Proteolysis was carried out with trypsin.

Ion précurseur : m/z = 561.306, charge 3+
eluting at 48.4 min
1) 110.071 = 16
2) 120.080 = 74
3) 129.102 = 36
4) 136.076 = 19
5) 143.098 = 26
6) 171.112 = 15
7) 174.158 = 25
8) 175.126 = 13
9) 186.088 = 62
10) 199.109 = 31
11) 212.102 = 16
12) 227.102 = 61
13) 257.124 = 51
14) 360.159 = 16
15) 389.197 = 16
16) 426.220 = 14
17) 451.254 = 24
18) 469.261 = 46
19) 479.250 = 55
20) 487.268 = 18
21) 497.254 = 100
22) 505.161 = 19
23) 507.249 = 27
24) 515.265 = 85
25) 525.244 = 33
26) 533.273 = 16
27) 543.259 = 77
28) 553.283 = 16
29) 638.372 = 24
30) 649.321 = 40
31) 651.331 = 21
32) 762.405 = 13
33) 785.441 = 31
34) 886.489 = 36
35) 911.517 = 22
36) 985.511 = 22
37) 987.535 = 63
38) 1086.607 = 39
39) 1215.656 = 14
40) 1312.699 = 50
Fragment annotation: y3 +NHR at 426.220, y5 +LV at 638.372, y6 +F at 785.441, y7 +T at 886.489, y8 +T at 987.535, y9 +V at 1086.607, y10 +E at 1215.656, y11 +P at 1312.699, b2 +AN at 186.088, b3 +A at 257.124, H immonium at 110.071, F immonium at 120.080
Proposed sequence: ANALPEVTTFLVNHR
Confidence: confident, 99%
Modifications: none; Calculated mass: 1680.8948 Da; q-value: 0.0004; Stretches of unproven order: A1-N2, L11-V12, N13-R15